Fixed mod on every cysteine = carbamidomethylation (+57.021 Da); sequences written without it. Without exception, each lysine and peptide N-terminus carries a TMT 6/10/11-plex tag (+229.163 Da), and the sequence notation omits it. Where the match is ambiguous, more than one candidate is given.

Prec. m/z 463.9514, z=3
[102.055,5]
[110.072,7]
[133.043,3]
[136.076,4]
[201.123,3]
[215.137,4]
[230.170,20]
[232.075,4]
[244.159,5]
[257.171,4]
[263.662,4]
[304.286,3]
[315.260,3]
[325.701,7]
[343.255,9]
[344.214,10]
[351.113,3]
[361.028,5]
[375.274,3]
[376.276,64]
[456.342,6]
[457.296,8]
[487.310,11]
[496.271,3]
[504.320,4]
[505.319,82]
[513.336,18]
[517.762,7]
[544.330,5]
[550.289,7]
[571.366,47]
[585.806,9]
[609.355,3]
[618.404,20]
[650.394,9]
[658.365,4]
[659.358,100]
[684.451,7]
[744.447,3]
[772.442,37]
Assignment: NLSDLLEK (prob. 0.99)
Mods: only the fixed ones | Chemical formula: C56[13C]8H110N12[15N]2O19 | Theoretical neutral mass: 1388.8281 Da | Precursor mass error: +3.1 ppm | Intensity explained: 66% | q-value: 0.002 | Neutral mass: 1388.832 Da
Explained peaks: {"102.06": "imm E", "201.12": "internal LS", "230.17": "intact tag", "244.16": "y2-H2O²⁺", "344.21": "b1", "376.28": "y1", "457.30": "b2", "487.31": "y2-H2O", "505.32": "y2", "544.33": "b3", "618.40": "y3", "659.36": "b4", "744.45": "a5", "772.44": "b5"}

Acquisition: Source species: Rattus norvegicus. Recorded for this sample: material: adenohypophysis; multiplexed conditions: negative control and GnRH (gonadorelin) treated. Digestion of the proteins employed trypsin. Instrument: Q Exactive HF, HCD.